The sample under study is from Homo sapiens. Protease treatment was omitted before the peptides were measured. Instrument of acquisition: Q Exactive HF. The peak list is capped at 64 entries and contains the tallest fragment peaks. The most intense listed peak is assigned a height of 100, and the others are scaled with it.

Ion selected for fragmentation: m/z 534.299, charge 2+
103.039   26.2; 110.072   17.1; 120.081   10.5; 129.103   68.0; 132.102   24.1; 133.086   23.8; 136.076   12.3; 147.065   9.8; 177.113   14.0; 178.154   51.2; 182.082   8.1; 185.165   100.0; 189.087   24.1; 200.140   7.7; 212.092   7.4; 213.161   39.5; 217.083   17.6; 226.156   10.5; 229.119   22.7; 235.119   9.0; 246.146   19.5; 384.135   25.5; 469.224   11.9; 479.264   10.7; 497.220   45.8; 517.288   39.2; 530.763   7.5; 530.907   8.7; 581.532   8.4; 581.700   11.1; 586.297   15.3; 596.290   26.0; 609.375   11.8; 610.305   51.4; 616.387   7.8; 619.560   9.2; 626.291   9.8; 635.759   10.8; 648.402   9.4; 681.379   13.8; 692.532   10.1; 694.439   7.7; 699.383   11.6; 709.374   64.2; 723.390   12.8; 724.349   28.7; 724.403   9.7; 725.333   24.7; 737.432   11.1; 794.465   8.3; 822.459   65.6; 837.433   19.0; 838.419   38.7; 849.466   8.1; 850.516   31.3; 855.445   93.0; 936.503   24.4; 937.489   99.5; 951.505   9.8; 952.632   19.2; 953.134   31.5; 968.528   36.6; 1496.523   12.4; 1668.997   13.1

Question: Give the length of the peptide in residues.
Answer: It contains 9 residues.

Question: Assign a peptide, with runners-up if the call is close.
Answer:
1) VLMDHILNL [firm, 99%]

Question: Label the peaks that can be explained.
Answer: 110.072 (immonium H) | 132.102 (y1) | 185.165 (a2) | 213.161 (b2) | 229.119 (y2-NH3) | 246.146 (y2) | 384.135 (int(MDH)) | 479.264 (int(DHIL)) | 497.220 (int(LMDH)) | 596.290 (b5) | 609.375 (y5) | 681.379 (a6) | 709.374 (b6) | 724.403 (y6) | 794.465 (a7) | 822.459 (b7) | 837.433 (y7-H2O) | 838.419 (y7-NH3) | 855.445 (y7) | 936.503 (b8) | 951.505 (y8-NH3) | 968.528 (y8)

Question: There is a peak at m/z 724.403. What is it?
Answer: The ion at m/z 724.403 is y6, corresponding to the last 6 residues (DHILNL), charge 1+.